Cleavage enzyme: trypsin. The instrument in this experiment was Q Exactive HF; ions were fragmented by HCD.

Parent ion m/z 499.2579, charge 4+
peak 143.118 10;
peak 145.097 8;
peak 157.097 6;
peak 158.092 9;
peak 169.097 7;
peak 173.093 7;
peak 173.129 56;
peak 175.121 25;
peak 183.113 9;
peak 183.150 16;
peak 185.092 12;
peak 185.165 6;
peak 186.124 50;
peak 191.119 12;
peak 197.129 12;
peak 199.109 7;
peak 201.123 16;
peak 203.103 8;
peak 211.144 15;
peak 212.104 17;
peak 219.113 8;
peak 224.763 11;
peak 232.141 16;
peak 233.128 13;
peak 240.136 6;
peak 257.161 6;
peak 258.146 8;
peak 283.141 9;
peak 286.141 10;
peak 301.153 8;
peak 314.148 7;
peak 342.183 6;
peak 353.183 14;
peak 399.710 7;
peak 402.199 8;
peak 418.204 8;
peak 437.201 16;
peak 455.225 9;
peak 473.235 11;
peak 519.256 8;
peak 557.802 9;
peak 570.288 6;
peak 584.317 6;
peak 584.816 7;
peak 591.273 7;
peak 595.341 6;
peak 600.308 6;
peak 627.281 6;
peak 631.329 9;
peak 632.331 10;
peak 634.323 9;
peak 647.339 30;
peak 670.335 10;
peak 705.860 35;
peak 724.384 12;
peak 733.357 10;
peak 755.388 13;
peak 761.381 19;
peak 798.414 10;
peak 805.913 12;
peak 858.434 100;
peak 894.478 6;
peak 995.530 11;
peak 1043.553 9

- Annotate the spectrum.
  y1 +R at 175.121 | y3 +MM at 437.201 | y5 +PL at 647.339 | y6 +N at 761.381 | y7 +P at 858.434 | y9 +GK at 1043.553 | y10++ +A at 557.802 | y11++ +F at 631.329 | b2 +AT at 173.093 | b5 +GKD at 473.235 | b6 +P at 570.288 | b7 +Y at 733.357 | y1-NH3 at 158.092 | b3-H2O at 212.104 | b5-H2O at 455.225 | a2 at 145.097 | AGK internal at 257.161 | GKD internal at 301.153 | PLM internal at 342.183 | TGKD internal at 402.199

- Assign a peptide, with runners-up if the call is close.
  ATGKDPYFAGKPNPLMMR
Probability correct: 99%